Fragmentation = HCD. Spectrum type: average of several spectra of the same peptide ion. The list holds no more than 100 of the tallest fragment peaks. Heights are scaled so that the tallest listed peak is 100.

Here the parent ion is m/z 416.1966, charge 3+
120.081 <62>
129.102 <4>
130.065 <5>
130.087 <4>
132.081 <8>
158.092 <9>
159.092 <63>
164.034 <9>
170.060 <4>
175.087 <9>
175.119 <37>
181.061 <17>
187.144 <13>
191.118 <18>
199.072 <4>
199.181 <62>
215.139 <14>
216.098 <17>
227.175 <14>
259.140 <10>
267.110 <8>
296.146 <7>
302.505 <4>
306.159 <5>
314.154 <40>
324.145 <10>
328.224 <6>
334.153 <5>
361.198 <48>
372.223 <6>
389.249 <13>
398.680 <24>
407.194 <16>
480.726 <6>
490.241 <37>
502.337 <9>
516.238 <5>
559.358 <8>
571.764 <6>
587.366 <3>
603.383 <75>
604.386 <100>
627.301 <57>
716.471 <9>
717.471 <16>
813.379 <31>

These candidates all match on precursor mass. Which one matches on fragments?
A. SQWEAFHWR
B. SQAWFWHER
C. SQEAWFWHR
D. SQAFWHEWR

The answer is SQAFWHEWR, option D. b and y ions with a match: 4 for A, 6 for B, 3 for C and 9 for D.

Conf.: high, 99%
Peak labels:
* 175.119 = y1 +R
* 361.198 = y2 +W
* 490.241 = y3 +E
* 627.301 = y4 +H
* 314.154 = y4++
* 813.379 = y5 +W
* 407.194 = y5++
* 480.726 = y6++ +F
* 216.098 = b2 +SQ
* 158.092 = y1-NH3
* 398.680 = y5-NH3++
* 571.764 = y8-NH3++
* 199.072 = b2-NH3
* 259.140 = a3
* 267.110 = HE internal
* 296.146 = WH-CO internal
* 306.159 = FW-CO internal
* 324.145 = WH internal
* 334.153 = FW internal
* 120.081 = Imm-F
* 159.092 = Imm-W